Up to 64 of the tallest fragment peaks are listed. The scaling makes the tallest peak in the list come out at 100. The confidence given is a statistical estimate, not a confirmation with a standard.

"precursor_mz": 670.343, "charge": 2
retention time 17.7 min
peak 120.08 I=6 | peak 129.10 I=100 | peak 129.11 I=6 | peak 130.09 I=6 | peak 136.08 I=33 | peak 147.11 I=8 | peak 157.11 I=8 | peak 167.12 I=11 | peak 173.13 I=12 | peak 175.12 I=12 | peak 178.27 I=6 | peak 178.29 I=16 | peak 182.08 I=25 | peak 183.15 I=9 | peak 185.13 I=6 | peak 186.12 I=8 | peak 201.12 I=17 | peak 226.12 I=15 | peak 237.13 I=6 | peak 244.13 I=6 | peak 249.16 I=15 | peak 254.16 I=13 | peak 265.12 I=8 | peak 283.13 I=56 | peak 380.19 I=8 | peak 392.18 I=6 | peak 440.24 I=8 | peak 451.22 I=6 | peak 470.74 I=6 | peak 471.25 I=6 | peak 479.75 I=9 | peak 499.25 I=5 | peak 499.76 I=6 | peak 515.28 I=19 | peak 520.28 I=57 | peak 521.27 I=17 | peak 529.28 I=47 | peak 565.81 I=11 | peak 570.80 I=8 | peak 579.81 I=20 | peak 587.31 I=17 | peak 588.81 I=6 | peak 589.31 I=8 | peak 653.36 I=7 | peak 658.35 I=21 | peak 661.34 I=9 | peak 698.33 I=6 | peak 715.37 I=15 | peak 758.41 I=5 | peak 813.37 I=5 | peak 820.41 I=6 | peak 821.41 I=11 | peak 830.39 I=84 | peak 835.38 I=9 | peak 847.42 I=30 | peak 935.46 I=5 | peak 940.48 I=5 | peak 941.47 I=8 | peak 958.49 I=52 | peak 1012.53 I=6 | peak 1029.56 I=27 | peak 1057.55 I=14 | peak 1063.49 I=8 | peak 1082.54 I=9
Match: RPWFAGDKVTY
ID confidence: 0.99
PTMs: none
Chemical formula: C64H90N16O16
Matched intensity: 59%
Bonds covered: 9 of 10
Observed mass: 1338.671 Da
Peaks accounted for:
ion	m/z
y1	182.08
y2	283.13
b2	254.16
b3	440.24
b4	587.31
b5	658.35
b6	715.37
b7	830.39
b8	958.49
b8(2+)	479.75
b9	1057.55
b9(2+)	529.28
b10(2+)	579.81
y2-H2O	265.12
b7-NH3	813.37
b8-H2O	940.48
b8-NH3	941.47
b8-H2O(2+)	470.74
b9-H2O(2+)	520.28
b10-H2O(2+)	570.80
a1	129.11
a9	1029.56
prec-H2O(2+)	661.34
int(VT-CO)	173.13
int(VT)	201.12
int(DK)	244.13
imm. F	120.08
imm. Y	136.08
b8-H2O(2+) M+1	471.25

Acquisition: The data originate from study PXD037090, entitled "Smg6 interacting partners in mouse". This one is from Mus musculus. The proteins underwent trypsin digestion. Instrument: LTQ Orbitrap Elite, HCD.